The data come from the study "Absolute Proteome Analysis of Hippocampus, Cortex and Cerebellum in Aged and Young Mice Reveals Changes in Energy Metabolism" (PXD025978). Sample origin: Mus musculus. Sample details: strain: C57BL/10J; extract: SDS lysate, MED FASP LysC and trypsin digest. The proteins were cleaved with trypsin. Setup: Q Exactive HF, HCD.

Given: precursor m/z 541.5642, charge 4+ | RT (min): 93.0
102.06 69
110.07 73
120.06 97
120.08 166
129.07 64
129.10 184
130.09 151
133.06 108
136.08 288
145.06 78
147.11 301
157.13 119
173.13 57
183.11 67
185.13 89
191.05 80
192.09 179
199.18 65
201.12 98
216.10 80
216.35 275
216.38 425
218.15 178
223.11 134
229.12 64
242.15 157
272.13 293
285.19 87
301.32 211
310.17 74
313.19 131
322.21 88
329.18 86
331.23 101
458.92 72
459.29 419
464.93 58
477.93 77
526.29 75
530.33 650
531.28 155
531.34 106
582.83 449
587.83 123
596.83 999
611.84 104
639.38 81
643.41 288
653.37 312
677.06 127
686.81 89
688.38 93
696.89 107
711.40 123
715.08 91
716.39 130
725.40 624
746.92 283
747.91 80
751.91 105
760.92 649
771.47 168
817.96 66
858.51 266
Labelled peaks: 147.11 is y1 +K, 218.15 is y2 +A, 331.23 is y3 +L, 459.29 is y5 +GA, 530.33 is y6 +A, 643.41 is y7 +L, 322.21 is y7++, 771.47 is y9 +GA, 858.51 is y10 +S, 272.13 is b2 +RD, 596.83 is b10++, 653.37 is b11++ +L, 696.89 is b12++ +S, 464.93 is b12+++, 725.40 is b13++ +G, 760.92 is b14++ +A, 129.10 is y1-H2O, 130.09 is y1-NH3, 201.12 is y2-NH3, 531.28 is b9-H2O++, 587.83 is b10-H2O++, 688.38 is b12-NH3++, 716.39 is b13-H2O++, 751.91 is b14-H2O++, 129.07 is internal-GA, 145.06 is internal-SG, 157.13 is internal-AL-CO, 185.13 is internal-AL, 216.10 is internal-SGA, 242.15 is internal-GAL, 313.19 is internal-GALA, 329.18 is internal-LSGA, 110.07 is imm. H
Suggested sequence: RDHRQVLSSLLSGALAGALAK [near certain]
Modifications: none; Chemical formula: C93H163N31O28; Monoisotopic mass: 2162.2284 Da; Backbone bonds with an ion: 11 of 20; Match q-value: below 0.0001; Protein match: Mitochondrial coenzyme A transporter SLC25A42 (Slc25a42, Q8R0Y8); Species: Mus musculus; Neutral mass: 2162.228 Da